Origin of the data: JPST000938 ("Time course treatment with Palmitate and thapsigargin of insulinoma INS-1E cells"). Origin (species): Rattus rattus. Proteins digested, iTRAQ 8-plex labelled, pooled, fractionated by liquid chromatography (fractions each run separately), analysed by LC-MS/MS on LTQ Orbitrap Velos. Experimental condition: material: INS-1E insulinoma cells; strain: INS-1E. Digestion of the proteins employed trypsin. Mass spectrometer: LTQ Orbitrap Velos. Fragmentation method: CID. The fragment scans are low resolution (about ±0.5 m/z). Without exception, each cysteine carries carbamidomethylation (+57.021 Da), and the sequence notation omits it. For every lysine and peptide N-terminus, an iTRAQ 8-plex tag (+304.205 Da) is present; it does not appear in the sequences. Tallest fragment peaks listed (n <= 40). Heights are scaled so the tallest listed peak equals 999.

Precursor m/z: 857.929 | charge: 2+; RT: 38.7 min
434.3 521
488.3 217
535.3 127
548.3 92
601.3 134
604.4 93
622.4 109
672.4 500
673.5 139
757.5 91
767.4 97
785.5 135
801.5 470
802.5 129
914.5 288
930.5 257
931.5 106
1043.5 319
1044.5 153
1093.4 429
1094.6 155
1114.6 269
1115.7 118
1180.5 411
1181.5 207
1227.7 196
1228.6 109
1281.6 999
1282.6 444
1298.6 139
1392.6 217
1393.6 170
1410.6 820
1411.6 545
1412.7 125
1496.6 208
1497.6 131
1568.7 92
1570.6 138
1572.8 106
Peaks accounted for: {"y4": 488.3, "y5 +L": 601.3, "y6 +A": 672.4, "y7 +E": 801.5, "y8 +E": 930.5, "y9 +Y": 1093.4, "y10 +S": 1180.5, "y11 +T": 1281.6, "b1 +E": 434.3, "b2 +T": 535.3, "b3 +S": 622.4, "b4 +Y": 785.5, "b5 +E": 914.5, "b6 +E": 1043.5, "b7 +A": 1114.6, "b8 +L": 1227.7, "b9 +A": 1298.6, "b3-18": 604.4, "b4-18": 767.4, "a4": 757.5, "y6+i": 673.5, "y7+i": 802.5, "y8+i": 931.5, "b6+i": 1044.5, "y9+i": 1094.6, "b7+i": 1115.7, "y10+i": 1181.5, "b8+i": 1228.6, "y11+i": 1282.6}
Peptide matches: {"ETSYEEALANQR": 0.99}
Calculated mass: 1713.8476 Da
Matched intensity: 74%
Precursor neutral mass: 1713.843 Da
Order taken from the database: N10-R12